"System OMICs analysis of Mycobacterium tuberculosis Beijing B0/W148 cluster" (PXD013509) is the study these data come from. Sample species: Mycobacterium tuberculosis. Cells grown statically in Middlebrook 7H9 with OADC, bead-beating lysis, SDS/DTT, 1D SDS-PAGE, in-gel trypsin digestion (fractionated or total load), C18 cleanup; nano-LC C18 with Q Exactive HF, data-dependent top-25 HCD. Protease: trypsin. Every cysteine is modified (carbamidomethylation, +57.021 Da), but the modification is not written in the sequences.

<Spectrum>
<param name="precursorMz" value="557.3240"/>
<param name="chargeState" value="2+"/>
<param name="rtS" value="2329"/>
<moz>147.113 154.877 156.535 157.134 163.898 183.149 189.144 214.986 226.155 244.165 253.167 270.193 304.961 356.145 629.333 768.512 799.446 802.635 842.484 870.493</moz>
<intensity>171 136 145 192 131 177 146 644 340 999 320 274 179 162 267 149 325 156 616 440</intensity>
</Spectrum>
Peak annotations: y1 at 147.113, y2 at 244.165, b2 at 270.193, b5 at 629.333, b7 at 799.446, b8 at 870.493, y2-H2O at 226.155, b2-NH3 at 253.167, a8 at 842.484
Plausible peptides:
1) LRPFDLGAPK	99%
Molecular formula: C52H84N14O13
Theoretical neutral mass: 1112.6342 Da
Precursor error: -0.7 ppm
Bonds covered: 5 of 9
Source protein: Probable diacyglycerol O-acyltransferase tgs1 (tgs1, P9WKC9)
Protein positions: 61-70
Species: Mycobacterium tuberculosis
Stretches of unproven order: L1-R2, P3-D5, L6-G7